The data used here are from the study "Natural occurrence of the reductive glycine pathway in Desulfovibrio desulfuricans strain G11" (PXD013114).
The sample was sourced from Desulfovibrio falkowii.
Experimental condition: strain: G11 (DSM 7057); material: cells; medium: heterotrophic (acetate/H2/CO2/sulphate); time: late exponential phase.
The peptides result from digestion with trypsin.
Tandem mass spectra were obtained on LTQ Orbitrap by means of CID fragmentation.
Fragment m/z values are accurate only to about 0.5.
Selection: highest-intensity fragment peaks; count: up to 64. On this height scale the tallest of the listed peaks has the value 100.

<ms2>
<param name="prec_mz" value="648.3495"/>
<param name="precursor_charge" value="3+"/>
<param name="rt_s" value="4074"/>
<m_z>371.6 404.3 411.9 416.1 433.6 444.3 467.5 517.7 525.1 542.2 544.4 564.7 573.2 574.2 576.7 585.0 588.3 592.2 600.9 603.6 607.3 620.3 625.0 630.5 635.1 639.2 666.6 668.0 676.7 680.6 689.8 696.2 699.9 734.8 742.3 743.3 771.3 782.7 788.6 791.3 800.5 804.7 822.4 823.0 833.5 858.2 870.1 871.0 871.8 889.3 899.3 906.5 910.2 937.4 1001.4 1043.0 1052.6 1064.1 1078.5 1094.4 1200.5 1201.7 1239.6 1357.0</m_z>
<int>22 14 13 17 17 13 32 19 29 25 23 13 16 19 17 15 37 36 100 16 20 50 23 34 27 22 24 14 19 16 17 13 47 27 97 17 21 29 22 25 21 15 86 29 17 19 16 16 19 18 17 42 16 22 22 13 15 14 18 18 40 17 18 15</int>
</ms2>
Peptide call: IFSGHTVTPENTVRLSGK
Certainty: 90%
PTMs: none
Formula: C85H139N25O27
Monoisotopic mass: 1942.0272 Da
Matched intensity: 14%
Protein: YgiW/YdeI family stress tolerance OB fold protein (Defa_18060, A0ABQ0E933)
Residues: 90-107
Order not fixed by the main ion series: I1-V7, T8-N11, T12-R14, L15-G17
Peak identities: 404.3 = y(4)+; 742.3 = b(7)+; 592.2 = b(11)++; 899.3 = b(17)++; 906.5 = y(17)-H2O++; 743.3 = b(7)+ M+1